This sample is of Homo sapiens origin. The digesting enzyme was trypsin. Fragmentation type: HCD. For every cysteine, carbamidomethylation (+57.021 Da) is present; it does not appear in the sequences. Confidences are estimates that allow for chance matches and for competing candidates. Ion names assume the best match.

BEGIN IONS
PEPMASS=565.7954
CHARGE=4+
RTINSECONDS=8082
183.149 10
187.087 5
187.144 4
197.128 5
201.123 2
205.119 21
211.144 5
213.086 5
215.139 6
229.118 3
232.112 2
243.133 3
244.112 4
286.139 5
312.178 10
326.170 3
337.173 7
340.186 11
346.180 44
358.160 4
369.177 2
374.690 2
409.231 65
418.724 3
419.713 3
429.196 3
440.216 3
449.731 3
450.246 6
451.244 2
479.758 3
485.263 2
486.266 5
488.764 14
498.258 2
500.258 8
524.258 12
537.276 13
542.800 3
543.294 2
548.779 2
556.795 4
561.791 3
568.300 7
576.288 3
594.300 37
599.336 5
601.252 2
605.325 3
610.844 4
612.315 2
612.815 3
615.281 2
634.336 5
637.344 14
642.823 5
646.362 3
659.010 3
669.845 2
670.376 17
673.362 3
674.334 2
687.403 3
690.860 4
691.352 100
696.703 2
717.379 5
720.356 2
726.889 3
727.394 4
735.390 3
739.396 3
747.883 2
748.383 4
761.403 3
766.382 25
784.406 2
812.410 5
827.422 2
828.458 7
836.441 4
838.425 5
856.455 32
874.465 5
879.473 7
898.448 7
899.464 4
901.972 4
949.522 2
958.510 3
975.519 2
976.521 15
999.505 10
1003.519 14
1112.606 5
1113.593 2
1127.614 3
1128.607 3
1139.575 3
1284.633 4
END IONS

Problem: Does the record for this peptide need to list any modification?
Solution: Yes, list carbamylation on the N-terminus.

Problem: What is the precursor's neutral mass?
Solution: Multiplying (m/z − 1.00728) by 4 gives a neutral mass of 2259.152 Da.

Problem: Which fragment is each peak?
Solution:
y2 +HR	312.178
y3 +P	409.231
y3++	205.119
y4 +D	524.258
y5 +I	637.344
y6 +E	766.382
y7 +I	879.473
y8 +P	976.521
y8++	488.764
y9 +Y	1139.575
y11++ +HY	720.356
y14++ +LLH	901.972
y16+++ +TA	659.010
y17+++ +L	696.703
b2 +(+43.01)-EL	286.139
b8	958.510
b8++	479.758
b10 +YY	1284.633
b10++	642.823
b11++ +P	691.352
b12++ +I	747.883
b13++ +E	812.410
y6-H2O++	374.690
b3-H2O	369.177
b4-H2O	440.216
internal-PI-CO	183.149
internal-LT-CO	187.144
internal-LT-H2O	197.128
internal-ID-CO	201.123
internal-PI	211.144
internal-DP	213.086
internal-LT	215.139
internal-ID	229.118
internal-IE	243.133
internal-IDP	326.170
internal-PIE	340.186
internal-EID	358.160
internal-PIEID	568.300
internal-HHYY	601.252

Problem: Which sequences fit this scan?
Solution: (+43.01)-ELTALLHHYYPIEIDPHR
ID confidence: confident, 99%

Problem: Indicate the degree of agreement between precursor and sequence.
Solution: theoretical_mz=565.7932; error=+3.9 ppm.